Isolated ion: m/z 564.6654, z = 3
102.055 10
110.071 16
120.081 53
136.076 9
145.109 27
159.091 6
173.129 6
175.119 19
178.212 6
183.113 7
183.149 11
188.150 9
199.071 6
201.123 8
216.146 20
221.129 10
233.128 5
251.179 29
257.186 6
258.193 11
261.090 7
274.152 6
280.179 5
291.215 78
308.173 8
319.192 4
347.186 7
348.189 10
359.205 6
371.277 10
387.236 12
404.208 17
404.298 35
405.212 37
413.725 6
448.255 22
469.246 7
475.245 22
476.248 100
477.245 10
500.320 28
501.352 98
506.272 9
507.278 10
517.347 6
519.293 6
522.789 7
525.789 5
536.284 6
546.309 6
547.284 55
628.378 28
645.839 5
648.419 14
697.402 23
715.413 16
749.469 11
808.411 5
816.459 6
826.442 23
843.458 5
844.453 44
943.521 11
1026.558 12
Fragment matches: 291.215 = y1 +K[iTRAQ4plex], 404.298 = y2 +L, 501.352 = y3 +P, 251.179 = y3++, 648.419 = y4 +F, 749.469 = y5 +T, 258.193 = b1 +[iTRAQ4plex]-I, 371.277 = b2 +L, 500.320 = b3 +E, 628.378 = b4 +Q, 715.413 = b5 +S, 844.453 = b6 +E, 943.521 = b7 +V, 697.402 = b5-H2O, 826.442 = b6-H2O, 1026.558 = b8-H2O, 816.459 = a6, 173.129 = VT-CO internal, 183.113 = VT-H2O internal, 201.123 = VT internal, 348.189 = VTF internal, 102.055 = immonium E, 120.081 = immonium F, 145.109 = whole tag
Sequence: [iTRAQ4plex]-ILEQSEVTFPLK[iTRAQ4plex]
Reliability: confident, 99%
Competing matches: none in contention
Monoisotopic mass: 1690.9749 Da
Mass error: -0.3 ppm
Explained intensity: 53%
Backbone bonds with an ion: 11 of 11
Source protein: Sodium/hydrogen exchanger 9B1 (Slc9b1, Q8C0X2)
Residues: 546-557
Precursor neutral mass: 1690.974 Da
Order not fixed by the main ion series: none

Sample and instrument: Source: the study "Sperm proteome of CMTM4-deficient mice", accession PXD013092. Organism of origin: Mus musculus. Digest: trypsin. Acquired on Q Exactive.